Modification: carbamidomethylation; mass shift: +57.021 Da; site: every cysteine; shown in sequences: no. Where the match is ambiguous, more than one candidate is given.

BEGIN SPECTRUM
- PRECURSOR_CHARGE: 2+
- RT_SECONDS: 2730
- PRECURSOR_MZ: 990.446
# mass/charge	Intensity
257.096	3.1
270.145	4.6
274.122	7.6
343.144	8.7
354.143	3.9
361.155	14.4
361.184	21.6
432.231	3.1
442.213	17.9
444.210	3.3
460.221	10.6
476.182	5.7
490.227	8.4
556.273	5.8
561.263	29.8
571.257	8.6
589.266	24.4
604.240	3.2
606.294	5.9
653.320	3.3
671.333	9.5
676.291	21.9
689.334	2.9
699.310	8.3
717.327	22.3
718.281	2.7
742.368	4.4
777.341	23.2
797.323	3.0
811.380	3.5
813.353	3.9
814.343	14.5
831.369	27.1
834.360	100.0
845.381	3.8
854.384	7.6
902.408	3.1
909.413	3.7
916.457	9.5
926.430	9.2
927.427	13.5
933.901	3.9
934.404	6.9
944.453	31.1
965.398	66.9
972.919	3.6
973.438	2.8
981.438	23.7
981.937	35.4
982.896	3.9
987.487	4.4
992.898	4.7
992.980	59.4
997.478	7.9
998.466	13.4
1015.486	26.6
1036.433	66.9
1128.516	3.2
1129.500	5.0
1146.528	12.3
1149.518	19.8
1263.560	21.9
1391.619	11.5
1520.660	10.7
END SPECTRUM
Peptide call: LCSVEQNLAMGTDAEGER, probability 0.99
Mods: only the fixed ones; Calculated mass: 1978.8724 Da; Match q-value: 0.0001; Observed mass: 1978.877 Da; Order not fixed by the main ion series: G16-R18
Fragment matches: 274.122 [b2] | 343.144 [b3-H2O] | 361.155 [b3] | 361.184 [y3] | 432.231 [a4] | 442.213 [b4-H2O] | 444.210 [int(SVEQ)] | 460.221 [b4] | 476.182 [int(CSVE)] | 490.227 [y4] | 561.263 [y5] | 571.257 [b5-H2O] | 589.266 [b5] | 676.291 [y6] | 699.310 [b6-H2O] | 717.327 [b6] | 777.341 [y7] | 813.353 [b7-H2O] | 814.343 [b7-NH3] | 831.369 [b7] | 834.360 [y8] | 845.381 [y16-NH3^2+] | 916.457 [a8] | 926.430 [b8-H2O] | 927.427 [b8-NH3] | 933.901 [y17^2+] | 934.404 [y17^2+ M+1] | 944.453 [b8] | 965.398 [y9] | 981.438 [parent-H2O^2+] | 981.937 [parent-NH3^2+] | 987.487 [a9] | 997.478 [b9-H2O] | 998.466 [b9-NH3] | 1015.486 [b9] | 1036.433 [y10] | 1128.516 [b10-H2O] | 1129.500 [b10-NH3] | 1146.528 [b10] | 1149.518 [y11] | 1263.560 [y12] | 1391.619 [y13] | 1520.660 [y14]

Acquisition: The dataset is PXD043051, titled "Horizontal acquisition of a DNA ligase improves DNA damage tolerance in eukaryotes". Sample organism: Adineta vaga. Sample conditions: material: whole animal soluble protein extract. Proteolysis was carried out with trypsin. Analysis was carried out on timsTOF Pro.